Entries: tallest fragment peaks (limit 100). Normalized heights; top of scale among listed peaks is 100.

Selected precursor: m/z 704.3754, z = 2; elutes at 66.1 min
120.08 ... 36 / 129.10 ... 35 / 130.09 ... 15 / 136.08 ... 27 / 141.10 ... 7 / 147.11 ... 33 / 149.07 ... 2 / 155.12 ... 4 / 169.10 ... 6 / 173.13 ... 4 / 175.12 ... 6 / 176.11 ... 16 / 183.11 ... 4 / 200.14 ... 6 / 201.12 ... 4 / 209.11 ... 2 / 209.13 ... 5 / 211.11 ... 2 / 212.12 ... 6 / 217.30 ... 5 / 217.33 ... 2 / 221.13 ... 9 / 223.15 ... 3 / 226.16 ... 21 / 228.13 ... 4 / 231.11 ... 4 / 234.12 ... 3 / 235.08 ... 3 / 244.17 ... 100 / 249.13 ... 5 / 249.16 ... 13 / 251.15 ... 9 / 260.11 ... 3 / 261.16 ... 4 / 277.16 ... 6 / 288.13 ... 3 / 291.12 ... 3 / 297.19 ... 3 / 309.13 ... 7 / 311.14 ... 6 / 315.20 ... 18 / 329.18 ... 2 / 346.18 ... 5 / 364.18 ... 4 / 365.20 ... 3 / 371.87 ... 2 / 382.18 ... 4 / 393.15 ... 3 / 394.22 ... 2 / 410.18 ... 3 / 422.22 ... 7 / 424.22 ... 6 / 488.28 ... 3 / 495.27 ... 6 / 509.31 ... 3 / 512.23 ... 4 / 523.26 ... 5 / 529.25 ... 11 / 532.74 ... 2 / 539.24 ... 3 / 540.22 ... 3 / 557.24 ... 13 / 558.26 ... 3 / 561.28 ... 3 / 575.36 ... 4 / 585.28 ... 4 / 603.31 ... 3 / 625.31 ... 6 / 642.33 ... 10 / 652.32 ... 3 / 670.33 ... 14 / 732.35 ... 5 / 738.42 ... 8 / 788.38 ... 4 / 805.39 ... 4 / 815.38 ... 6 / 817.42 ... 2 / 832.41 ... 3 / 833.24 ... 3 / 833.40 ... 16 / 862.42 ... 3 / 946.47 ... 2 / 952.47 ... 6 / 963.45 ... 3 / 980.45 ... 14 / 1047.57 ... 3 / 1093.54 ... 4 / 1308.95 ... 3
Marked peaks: {"120.08": "imm. F", "129.10": "y1-H2O", "130.09": "y1-NH3", "136.08": "imm. Y", "141.10": "internal AP-CO", "147.11": "y1", "169.10": "internal AP", "221.13": "a2", "223.15": "internal HL-CO", "226.16": "y2-H2O", "231.11": "b2-H2O", "244.17": "y2", "249.13": "b2", "249.16": "internal LY-CO", "251.15": "internal HL", "261.16": "internal FI", "277.16": "internal LY", "288.13": "b3-H2O", "297.19": "y3-H2O", "309.13": "internal GNH", "311.14": "internal YF", "315.20": "y3", "410.18": "internal TGNH", "422.22": "internal GNHL", "424.22": "internal LYF", "529.25": "a5", "539.24": "b5-H2O", "540.22": "b5-NH3", "557.24": "b5", "561.28": "internal HLYF", "575.36": "y5", "642.33": "a6", "652.32": "b6-H2O", "670.33": "b6", "738.42": "y6", "805.39": "a7", "815.38": "b7-H2O", "833.40": "b7", "952.47": "a8", "963.45": "b8-NH3", "980.45": "b8", "1093.54": "b9"}
Matches: {"FTGNHLYFIAPK": 0.99}
Modified residues: none
Calculated mass: 1406.7347 Da
Matched intensity: 74%
Bonds covered: 8 of 11
Protein: Aspartate carbamoyltransferase catalytic subunit (pyrB, B4F2M2)
Position in protein: 180-191
Precursor neutral mass: 1406.736 Da
Residues the ladder does not order: F1-T2, G3-H5

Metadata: Organisms in this study: Candida albicans and Proteus mirabilis HI4320. Peptides were generated by digestion with trypsin. Run on Q Exactive HF.